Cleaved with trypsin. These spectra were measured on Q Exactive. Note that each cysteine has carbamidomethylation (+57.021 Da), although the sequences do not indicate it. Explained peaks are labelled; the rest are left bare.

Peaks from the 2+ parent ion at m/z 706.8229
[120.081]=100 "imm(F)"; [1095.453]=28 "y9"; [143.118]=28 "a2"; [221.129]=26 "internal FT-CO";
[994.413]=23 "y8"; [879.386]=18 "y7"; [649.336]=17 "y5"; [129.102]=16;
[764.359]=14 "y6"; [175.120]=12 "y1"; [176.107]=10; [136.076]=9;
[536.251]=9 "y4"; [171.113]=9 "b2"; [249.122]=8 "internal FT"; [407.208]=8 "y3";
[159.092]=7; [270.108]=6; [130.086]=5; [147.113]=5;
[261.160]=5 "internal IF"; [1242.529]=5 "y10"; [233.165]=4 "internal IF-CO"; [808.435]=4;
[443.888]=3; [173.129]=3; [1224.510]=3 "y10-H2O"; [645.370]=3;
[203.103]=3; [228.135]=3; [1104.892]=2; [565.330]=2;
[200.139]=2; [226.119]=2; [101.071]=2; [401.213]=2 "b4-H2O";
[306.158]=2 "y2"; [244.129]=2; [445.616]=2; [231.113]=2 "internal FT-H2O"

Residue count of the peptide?
Residues: 12.

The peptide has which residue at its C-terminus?
Residue: arginine (R).

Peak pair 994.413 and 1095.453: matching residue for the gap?
A difference of 101.040 is observed; it matches threonine (T), residue mass 101.048.

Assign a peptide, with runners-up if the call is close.
GIFTDDDIETMR - secure, 99%

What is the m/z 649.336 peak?
The peak at m/z 649.336 is the ion y5, which here means the last 5 residues (IETMR), charge 1+.

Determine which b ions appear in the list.
b2.

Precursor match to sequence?
The mass error is +1.6 ppm, as the calculated m/z is 706.8217.

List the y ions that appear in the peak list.
y1, y2, y3, y4, y5, y6, y7, y8, y9 and y10.